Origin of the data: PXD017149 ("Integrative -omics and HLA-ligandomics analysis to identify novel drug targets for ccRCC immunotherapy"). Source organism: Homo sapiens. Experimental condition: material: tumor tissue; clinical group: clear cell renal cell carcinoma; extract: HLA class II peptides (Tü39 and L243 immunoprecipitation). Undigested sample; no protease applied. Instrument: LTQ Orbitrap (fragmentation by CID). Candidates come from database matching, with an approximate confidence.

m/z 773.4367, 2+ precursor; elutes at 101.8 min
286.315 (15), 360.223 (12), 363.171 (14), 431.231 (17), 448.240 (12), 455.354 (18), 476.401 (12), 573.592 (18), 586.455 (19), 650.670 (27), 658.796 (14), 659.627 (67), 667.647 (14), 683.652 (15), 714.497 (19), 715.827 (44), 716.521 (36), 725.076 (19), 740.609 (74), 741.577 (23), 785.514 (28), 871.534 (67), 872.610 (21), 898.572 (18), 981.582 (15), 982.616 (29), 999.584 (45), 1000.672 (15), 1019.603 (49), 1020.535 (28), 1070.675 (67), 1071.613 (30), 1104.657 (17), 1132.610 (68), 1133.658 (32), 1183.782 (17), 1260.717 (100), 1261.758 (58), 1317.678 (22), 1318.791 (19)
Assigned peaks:
ion	m/z
b12	1260.717
b11	1132.610
y8	871.534
y9	999.584
b4	363.171
Best match: AGYALAQMGRLKGPL (high)
Mods: none
Molecular formula: C69H116N20O18S
Calculated monoisotopic mass: 1544.8497 Da
Error: +5.9 ppm
Share of listed intensity explained: 24%
Bond coverage: 5 of 14
From protein: Complement C3 (C3, P01024)